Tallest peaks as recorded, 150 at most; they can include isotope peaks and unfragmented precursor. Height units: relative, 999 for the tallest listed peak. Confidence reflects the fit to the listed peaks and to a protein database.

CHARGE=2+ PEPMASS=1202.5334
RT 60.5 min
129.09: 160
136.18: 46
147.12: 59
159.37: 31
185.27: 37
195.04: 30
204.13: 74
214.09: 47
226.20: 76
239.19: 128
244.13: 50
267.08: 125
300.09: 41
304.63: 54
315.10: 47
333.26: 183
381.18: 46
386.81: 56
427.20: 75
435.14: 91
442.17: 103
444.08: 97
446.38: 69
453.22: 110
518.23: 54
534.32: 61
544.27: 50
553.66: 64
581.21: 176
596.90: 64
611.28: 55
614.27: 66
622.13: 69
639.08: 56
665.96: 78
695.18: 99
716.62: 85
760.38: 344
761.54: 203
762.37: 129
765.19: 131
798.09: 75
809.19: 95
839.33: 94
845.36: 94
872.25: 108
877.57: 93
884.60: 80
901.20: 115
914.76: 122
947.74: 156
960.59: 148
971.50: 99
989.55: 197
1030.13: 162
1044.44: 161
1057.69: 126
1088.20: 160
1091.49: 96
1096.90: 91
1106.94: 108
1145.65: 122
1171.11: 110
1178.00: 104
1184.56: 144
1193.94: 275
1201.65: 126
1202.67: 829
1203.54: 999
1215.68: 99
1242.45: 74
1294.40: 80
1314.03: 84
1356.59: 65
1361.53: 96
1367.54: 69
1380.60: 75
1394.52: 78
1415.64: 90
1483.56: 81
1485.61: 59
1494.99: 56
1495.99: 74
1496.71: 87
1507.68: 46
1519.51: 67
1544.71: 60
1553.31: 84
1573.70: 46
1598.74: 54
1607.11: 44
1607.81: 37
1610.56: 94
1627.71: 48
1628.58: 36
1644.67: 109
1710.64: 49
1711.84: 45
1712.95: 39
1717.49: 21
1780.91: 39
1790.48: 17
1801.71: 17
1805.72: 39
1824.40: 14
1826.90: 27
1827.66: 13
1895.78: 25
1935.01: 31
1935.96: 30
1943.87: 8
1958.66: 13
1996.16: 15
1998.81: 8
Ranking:
* HEWQINTYEDVNDPCNLADK [very strong, 99%]
Mods: none | Molecular formula: C103H150N28O37S | Intensity explained: 25% | Cleavages seen: 9 of 19 | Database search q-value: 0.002 | Residues the ladder does not order: H1-E2, N6-V11, N12-D13, P14-N16, A18-D19
Explained peaks:
| m/z | ion |
|---|---|
| 129.09 | y_1-H2O |
| 136.18 | Y immonium |
| 147.12 | y_1 |
| 239.19 | a_2 |
| 244.13 | y_2-H2O |
| 267.08 | b_2 |
| 315.10 | y_3-H2O |
| 333.26 | y_3 |
| 435.14 | b_3-H2O |
| 446.38 | y_4 |
| 453.22 | b_3 |
| 581.21 | b_4 |
| 760.38 | y_7 |
| 761.54 | y_7 iso1 |
| 989.55 | y_9 |
| 1184.56 | b_9-NH3 |
| 1193.94 | p-H2O(2+) |
| 1415.64 | b_11 |
| 1627.71 | b_13-NH3 |
| 1628.58 | b_13-NH3 iso1 |
| 1644.67 | b_13 |
| 1710.64 | y_15 |
| 1826.90 | b_15-H2O |
| 1958.66 | b_16 |

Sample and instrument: The biological source of the sample is Xenopus laevis. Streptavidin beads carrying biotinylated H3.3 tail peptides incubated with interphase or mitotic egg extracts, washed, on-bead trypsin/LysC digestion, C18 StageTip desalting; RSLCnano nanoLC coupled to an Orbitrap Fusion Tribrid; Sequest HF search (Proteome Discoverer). Conditions of this sample: material: egg extract; extract: biotinylated H3.3 N-terminal tail peptide pull-down, streptavidin beads. The digest was prepared with trypsin. Fragmentation: HCD. Fragment m/z values are accurate only to about 0.5.